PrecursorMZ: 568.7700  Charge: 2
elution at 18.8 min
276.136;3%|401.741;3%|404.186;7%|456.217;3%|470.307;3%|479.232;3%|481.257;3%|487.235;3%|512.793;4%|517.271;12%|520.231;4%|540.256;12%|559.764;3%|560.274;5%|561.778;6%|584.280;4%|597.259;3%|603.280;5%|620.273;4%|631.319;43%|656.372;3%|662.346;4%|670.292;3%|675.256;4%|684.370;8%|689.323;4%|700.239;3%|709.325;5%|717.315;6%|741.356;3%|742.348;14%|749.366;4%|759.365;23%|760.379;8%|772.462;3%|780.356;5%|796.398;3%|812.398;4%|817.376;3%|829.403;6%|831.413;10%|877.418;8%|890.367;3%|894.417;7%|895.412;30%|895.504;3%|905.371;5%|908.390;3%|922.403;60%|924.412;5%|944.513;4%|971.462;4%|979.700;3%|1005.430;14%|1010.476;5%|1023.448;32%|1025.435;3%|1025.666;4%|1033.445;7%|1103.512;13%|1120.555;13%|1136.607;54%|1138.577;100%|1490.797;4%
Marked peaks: 404.186 is y3 +NDR; 517.271 is y4 +L; 631.319 is y5 +N; 759.365 is y6 +Q; 922.403 is y7 +M[Dioxidation]; 1023.448 is y8 +T; 620.273 is b5; 741.356 is y6-H2O; 742.348 is y6-NH3; 905.371 is y7-NH3; 1005.430 is y8-H2O; 559.764 is precursor-H2O++
Proposed peptide: ITM[Dioxidation]QNLNDR 0.45 / LTM[Dioxidation]QNLNDR 0.45

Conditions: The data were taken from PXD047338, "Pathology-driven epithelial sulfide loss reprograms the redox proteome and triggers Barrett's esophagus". The analysed material came from Homo sapiens. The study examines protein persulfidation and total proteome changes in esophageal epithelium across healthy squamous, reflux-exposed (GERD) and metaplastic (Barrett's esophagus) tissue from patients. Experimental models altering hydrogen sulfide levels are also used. Recorded for this sample: material: esophageal biopsy. The enzyme used for digestion was trypsin. The spectra were recorded on timsTOF Pro 2.